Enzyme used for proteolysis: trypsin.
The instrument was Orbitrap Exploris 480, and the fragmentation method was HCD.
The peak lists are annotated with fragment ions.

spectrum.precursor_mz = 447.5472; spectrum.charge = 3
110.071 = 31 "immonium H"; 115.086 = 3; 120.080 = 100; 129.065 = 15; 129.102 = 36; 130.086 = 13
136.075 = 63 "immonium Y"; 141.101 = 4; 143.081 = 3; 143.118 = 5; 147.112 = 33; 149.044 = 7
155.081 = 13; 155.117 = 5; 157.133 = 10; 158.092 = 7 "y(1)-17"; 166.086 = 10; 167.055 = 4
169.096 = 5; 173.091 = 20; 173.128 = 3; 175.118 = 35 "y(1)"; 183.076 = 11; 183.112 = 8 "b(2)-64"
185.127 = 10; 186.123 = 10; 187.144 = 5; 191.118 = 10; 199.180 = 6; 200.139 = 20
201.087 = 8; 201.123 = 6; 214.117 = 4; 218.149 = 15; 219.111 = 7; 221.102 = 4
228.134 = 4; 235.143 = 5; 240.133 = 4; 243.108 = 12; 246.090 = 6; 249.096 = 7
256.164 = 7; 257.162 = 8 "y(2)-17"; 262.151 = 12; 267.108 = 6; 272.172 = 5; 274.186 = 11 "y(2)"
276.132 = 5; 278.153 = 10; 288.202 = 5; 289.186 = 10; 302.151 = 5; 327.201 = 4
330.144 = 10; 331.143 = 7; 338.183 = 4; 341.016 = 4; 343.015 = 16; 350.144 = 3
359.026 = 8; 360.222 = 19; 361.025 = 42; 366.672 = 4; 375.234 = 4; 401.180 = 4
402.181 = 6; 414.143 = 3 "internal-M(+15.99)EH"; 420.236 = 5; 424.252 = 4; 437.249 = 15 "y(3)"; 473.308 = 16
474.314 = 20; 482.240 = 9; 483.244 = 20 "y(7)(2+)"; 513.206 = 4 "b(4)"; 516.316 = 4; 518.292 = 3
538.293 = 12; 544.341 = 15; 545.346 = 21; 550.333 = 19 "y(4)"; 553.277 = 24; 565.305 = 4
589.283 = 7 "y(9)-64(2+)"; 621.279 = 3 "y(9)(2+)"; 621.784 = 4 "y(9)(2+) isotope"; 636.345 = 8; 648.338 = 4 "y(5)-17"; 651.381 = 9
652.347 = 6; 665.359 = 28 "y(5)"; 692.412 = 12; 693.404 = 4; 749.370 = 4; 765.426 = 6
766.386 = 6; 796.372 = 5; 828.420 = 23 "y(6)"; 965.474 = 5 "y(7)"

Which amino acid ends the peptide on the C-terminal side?
Arginine, symbol R.

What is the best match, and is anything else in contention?
  VM(+15.99)EHYDLYVR	near certain, 99%